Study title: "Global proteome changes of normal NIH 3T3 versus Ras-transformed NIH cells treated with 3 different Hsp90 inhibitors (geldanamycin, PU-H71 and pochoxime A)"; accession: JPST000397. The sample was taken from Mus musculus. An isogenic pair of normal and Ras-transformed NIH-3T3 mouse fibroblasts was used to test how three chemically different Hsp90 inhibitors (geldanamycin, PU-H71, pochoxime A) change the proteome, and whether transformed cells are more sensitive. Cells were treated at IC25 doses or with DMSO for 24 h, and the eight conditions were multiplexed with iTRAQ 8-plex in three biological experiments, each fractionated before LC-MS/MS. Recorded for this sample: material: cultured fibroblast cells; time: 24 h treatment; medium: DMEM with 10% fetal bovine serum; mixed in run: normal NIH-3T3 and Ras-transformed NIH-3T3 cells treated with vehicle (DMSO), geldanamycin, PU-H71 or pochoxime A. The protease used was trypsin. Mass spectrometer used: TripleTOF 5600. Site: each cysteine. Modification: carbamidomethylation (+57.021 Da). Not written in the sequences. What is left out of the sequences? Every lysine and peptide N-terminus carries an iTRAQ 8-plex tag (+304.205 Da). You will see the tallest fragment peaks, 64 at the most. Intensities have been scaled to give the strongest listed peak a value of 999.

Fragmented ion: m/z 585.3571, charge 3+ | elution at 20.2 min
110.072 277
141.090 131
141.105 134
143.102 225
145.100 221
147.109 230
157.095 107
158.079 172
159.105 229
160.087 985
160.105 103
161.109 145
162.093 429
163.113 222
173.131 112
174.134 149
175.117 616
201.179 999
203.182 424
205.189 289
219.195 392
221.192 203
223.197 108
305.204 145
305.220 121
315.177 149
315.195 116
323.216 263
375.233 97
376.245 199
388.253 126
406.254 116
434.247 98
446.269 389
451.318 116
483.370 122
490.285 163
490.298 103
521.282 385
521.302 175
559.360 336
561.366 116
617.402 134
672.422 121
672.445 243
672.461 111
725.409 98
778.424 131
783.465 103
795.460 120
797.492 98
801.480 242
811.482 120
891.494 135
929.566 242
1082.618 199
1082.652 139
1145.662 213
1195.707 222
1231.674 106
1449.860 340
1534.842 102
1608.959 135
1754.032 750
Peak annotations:
175.117: y1
375.233: y3
446.269: y4
559.360: y5
672.445: y6
801.480: y7
617.402: y8^2+
406.254: b1
521.282: b2
1082.618: b4
1195.707: b5
783.465: y7-18
Candidate: TDKELIATVR, 0.99
Elemental formula: C63[13C]14H136N20[15N]2O23 | Calculated monoisotopic mass: 1753.0559 Da | Matched intensity: 21% | Protein: Flotillin-2 (Flot2, Q60634) | Taxon: Mus musculus | Residues the ladder does not order: T8-V9